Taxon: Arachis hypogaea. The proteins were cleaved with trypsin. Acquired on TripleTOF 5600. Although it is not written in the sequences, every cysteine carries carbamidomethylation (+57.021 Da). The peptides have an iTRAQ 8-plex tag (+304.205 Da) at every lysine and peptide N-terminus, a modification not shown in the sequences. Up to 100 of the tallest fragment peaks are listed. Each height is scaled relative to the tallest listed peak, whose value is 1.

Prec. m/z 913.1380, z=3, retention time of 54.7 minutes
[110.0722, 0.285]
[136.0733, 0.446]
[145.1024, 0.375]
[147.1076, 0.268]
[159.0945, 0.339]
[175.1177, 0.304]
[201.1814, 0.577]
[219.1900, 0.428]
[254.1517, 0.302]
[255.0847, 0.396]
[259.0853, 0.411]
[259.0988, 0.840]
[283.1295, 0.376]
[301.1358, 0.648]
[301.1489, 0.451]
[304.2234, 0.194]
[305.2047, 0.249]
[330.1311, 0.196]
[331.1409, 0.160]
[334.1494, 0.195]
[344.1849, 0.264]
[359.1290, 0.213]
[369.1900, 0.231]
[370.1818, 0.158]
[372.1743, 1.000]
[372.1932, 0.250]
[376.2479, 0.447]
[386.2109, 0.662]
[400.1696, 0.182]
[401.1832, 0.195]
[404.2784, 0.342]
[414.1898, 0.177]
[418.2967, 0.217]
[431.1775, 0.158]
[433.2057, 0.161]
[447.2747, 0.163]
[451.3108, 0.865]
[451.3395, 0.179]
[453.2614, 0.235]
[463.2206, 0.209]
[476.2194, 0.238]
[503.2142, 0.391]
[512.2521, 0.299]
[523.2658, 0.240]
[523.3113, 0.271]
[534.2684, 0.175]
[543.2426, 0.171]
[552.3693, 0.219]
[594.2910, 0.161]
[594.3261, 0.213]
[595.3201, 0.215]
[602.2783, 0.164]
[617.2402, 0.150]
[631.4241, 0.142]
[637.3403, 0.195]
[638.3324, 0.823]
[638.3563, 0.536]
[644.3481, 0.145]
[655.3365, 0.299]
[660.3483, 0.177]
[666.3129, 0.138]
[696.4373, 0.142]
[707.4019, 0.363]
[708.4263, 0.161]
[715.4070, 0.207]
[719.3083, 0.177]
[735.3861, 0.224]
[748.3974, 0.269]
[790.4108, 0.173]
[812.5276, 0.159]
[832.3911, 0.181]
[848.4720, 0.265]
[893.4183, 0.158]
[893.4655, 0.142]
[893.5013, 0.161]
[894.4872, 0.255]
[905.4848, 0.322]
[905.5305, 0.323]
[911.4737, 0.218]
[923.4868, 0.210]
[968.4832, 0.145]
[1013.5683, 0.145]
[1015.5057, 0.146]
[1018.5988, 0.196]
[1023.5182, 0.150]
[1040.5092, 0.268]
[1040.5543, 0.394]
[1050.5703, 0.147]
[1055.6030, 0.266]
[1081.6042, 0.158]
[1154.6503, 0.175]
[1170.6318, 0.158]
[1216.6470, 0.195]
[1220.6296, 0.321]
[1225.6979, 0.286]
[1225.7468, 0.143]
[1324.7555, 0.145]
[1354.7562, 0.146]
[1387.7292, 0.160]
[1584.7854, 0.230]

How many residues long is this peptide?
Number of residues: 22.

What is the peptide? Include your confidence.
- AFDPLGISDYNSIFWIAHPGGR (confidence 99%)

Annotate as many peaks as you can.
110.0722 [immonium H], 136.0733 [immonium Y], 159.0945 [immonium W], 175.1177 [y1], 369.1900 [y4-NH3], 376.2479 [b1], 386.2109 [y4], 512.2521 [y9-NH3²⁺], 523.2658 [y5], 523.3113 [b2], 534.2684 [internal SIFW], 638.3563 [b3], 707.4019 [y7], 735.3861 [b4], 848.4720 [b5], 893.4655 [y8], 905.4848 [b6], 1018.5988 [b7], 1023.5182 [y9-NH3], 1040.5543 [y9], 1220.6296 [b9], 1584.7854 [b12]

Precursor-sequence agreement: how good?
With a calculated m/z of 913.1395, the error comes to -1.6 ppm.